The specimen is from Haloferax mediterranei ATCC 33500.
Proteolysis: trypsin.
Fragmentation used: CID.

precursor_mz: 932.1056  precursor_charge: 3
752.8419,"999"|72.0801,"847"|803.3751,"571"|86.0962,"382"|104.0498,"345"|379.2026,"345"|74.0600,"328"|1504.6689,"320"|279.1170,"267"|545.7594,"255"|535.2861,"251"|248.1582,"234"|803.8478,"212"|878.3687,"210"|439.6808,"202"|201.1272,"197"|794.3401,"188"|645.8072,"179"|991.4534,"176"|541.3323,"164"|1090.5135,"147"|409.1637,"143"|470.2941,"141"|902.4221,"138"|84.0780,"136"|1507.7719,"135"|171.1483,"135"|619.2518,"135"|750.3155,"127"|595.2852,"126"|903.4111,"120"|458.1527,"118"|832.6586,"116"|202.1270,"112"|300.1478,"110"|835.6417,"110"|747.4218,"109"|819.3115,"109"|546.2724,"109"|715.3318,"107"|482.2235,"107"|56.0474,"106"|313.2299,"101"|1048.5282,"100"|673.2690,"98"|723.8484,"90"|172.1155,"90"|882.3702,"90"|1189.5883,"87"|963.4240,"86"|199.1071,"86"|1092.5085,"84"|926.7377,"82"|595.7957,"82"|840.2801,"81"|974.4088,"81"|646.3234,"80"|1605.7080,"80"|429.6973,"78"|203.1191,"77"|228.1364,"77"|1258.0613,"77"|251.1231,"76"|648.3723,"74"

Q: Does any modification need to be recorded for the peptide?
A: Modifications to report: none.

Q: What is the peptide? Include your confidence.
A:
1) MFEDNIAGLVVTPEDDDGEVLGVMTK (0.99)

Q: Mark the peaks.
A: V immonium 72.0801, y1²⁺ 74.0600, L/I immonium 86.0962, M immonium 104.0498, TP internal 199.1071, y2 248.1582, a2 251.1231, b2 279.1170, y3 379.2026, y5 535.2861, y6 648.3723, b6 750.3155, y14²⁺ 752.8419, y15²⁺ 803.3751, b8 878.3687, y17²⁺ 902.4221, b9 991.4534, y10 1048.5282, b10 1090.5135, b11 1189.5883, y14 1504.6689, y15 1605.7080